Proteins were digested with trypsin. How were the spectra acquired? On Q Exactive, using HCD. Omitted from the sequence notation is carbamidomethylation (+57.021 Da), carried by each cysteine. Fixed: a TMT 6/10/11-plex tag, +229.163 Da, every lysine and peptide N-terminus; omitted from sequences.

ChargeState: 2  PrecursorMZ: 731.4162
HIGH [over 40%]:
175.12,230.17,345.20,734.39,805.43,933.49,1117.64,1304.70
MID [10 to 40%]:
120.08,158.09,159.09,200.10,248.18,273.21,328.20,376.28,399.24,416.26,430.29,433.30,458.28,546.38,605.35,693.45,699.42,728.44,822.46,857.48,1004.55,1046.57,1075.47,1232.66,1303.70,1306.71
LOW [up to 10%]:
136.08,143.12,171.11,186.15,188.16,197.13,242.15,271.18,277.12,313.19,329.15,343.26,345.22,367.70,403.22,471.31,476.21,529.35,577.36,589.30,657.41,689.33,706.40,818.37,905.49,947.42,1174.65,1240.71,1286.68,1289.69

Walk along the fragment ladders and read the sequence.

At charge 2+, a precursor m/z of 731.4162 gives a neutral mass of 1460.818 Da.

From the C-terminus, the y series, with water plus one proton (19.018) as its origin:
y1 175.12: +156.10 = R
y3 345.22: +170.10 = a gap that could be A + V, or G + L/I
y4 416.26: +71.04 = A
y5 529.35: +113.09 = L/I
y6 657.41: +128.06 = Q
y7 728.44: +71.03 = A
y8 857.48: +129.04 = E
y9 1004.55: +147.07 = F
y10 1117.64: +113.09 = L/I
The whole peptide (MH+) lies 344.19 above the last y ion, matching D with the terminal +229.16

b series from the N-terminal end, starting value H+ (1.007):
b1 345.20: +344.19 = D with the terminal +229.16
b2 458.28: +113.08 = L/I
b3 605.35: +147.07 = F
b4 734.39: +129.04 = E
b5 805.43: +71.04 = A
b6 933.49: +128.06 = Q
b7 1046.57: +113.08 = L/I

These singly charged ions give only part of the sequence: DLFEAQLA(170.10 Da)R. Leu and Ile weigh the same, so both are written L.

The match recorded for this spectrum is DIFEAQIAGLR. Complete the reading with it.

Gap 170.10 -> GL (170.106)
Total: 1460.819 Da calculated, 1460.818 Da from the precursor.

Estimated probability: 99%
Fragment ions:
120.08	imm F
143.12	int GL-CO
158.09	y1-NH3
171.11	int GL
175.12	y1
200.10	int AQ
230.17	intact tag
242.15	int QI
271.18	y2-NH3
277.12	int FE
313.19	int AQI
328.20	y3-NH3
329.15	int EAQ
345.20	b1
345.22	y3
399.24	y4-NH3
416.26	y4
430.29	a2
458.28	b2
476.21	int FEAQ
529.35	y5
577.36	a3
605.35	b3
657.41	y6
706.40	a4
728.44	y7
734.39	b4
805.43	b5
857.48	y8
905.49	a6
933.49	b6
1004.55	y9
1046.57	b7
1117.64	y10